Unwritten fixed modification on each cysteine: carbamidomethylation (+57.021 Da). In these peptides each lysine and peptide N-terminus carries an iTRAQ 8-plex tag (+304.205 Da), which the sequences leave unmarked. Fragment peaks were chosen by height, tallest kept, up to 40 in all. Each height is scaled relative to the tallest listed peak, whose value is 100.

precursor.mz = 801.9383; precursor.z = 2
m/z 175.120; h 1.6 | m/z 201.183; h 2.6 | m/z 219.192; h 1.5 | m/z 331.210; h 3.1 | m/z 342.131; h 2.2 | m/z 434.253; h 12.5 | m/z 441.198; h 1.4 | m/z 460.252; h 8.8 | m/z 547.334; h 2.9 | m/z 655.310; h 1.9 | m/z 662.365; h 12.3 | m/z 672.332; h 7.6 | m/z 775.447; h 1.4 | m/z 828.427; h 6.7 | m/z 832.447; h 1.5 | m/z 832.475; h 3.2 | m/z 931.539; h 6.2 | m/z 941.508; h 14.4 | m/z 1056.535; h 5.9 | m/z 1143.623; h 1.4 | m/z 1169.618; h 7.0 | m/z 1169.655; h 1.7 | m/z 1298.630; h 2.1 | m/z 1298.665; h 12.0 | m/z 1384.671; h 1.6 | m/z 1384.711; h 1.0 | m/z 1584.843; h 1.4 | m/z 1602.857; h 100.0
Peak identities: 175.120 (y1) | 331.210 (y3) | 460.252 (y4) | 672.332 (y6) | 828.427 (y8) | 941.508 (y9) | 1056.535 (y10) | 1169.618 (y11) | 434.253 (b1) | 547.334 (b2) | 662.365 (b3) | 775.447 (b4) | 832.475 (b5) | 931.539 (b6) | 1143.623 (b8) | 655.310 (y6-17) | 1602.857 (precursor) | 342.131 (int PDE) | 441.198 (int VPDE)
Match: EIDIGVPDEVGR
Assignment confidence: 99%
Lower-ranked matches: none
Chemical formula: C62[13C]7H115N18[15N]O24; Precursor error: +3.3 ppm; Matched intensity: 89%; Backbone bonds with an ion: 9 of 11; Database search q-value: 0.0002; Neutral mass: 1601.862 Da; Residues whose order the peaks leave open: P7-D8, V10-G11

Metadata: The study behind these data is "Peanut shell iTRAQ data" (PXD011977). Biological source: Arachis hypogaea. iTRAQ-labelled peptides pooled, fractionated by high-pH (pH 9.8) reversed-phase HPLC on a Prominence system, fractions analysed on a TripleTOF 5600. Recorded for this sample: run type: fraction series; material: shell; extract: high-pH reversed-phase peptide fraction; itraq channels: mixed treatment conditions. Proteins were proteolysed with trypsin. The mass spectrometer was TripleTOF 5600.